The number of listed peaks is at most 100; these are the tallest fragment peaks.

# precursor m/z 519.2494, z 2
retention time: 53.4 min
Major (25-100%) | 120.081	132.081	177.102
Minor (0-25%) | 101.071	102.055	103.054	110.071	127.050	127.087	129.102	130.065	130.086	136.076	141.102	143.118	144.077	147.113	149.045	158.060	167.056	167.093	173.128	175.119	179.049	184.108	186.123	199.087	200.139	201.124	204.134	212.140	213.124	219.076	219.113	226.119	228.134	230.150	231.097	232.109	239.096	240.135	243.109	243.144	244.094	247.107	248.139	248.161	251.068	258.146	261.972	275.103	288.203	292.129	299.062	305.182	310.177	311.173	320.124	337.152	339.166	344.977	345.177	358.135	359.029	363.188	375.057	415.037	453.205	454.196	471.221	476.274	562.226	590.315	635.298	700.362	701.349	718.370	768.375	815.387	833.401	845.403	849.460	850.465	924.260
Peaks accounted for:
a1: 177.102
immonium F: 120.081
y2: 248.161
y1-H2O: 129.102
y7: 833.401
y1: 147.113
b2: 320.124
a2: 292.129
y1-NH3: 130.086
y6: 718.370
y6-NH3: 701.349
y3: 363.188
immonium Q: 101.071
y5: 590.315
y2-H2O: 230.150
internal-DQ: 244.094
y4: 476.274
internal-DQN: 358.135
internal-NL-CO: 200.139
y6-H2O: 700.362
internal-NL: 228.134
internal-DQNL: 471.221
y7-H2O: 815.387
internal-QN: 243.109
y3-H2O: 345.177
b4: 562.226
Proposed peptide: (cam)-FDQNLDTK
Confidence: fairly high
PTMs: carbamidomethylation on the N-terminus; Theoretical neutral mass: 1036.4825 Da; Bonds covered: 7 of 7; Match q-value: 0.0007; Residues whose order the peaks leave open: none

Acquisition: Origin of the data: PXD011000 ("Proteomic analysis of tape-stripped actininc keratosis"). The biological material was derived from Homo sapiens. Sample details: material: skin stratum corneum (tape strip); clinical group: normal skin. The digestion used trypsin. Recorded with HCD fragmentation (instrument: Q Exactive).